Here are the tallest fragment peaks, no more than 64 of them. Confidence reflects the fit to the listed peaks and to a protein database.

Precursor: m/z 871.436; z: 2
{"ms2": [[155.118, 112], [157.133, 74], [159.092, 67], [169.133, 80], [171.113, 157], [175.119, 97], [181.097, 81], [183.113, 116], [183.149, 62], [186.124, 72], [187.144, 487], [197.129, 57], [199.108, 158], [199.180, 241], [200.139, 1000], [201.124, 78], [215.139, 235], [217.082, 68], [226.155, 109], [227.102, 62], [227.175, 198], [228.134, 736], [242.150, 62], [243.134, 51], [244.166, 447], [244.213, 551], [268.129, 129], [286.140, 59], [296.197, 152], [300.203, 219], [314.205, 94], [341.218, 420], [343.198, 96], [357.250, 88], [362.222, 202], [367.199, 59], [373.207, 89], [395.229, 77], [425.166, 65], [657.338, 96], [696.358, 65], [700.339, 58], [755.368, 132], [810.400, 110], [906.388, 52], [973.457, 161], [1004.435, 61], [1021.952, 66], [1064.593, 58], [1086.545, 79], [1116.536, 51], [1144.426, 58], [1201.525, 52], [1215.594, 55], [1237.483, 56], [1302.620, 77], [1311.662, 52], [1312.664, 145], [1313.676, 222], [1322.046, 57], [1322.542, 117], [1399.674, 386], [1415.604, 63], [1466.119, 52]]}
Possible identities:
1) TIQPSELYNSDVFTK 0.99
Explained intensity: 22%; Bonds covered: 9 of 14; Protein match: Ras guanine nucleotide exchange factor, putative (EHI_023270, C4LUN8); Protein's organism: Entamoeba histolytica; Precursor neutral mass: 1740.857 Da; Residues whose order the peaks leave open: T1-I2, S10-V12, F13-K15
Fragment assignments: y3 +FTK 395.23, y6 +SDV 696.36, y7 +N 810.40, y8 +Y 973.46, y9 +L 1086.55, y10 +E 1215.59, y11 +S 1302.62, y12 +P 1399.67, y12++ 700.34, b2 +TI 215.14, b3 +Q 343.20, y13-H2O++ 755.37, b2-H2O 197.13, a2 187.14

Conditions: Organism(s): Entamoeba histolytica HM-1:IMSS. Conditions of this sample: strain: HM-1:IMSS; material: trophozoites; genotype: empty vector (pEhEx-HA mock); treatment: DSP crosslinking; medium: BIS medium; extract: anti-HA co-immunoprecipitation eluate. Enzymatic digestion was performed using trypsin. Acquisition instrument: Orbitrap Fusion Lumos.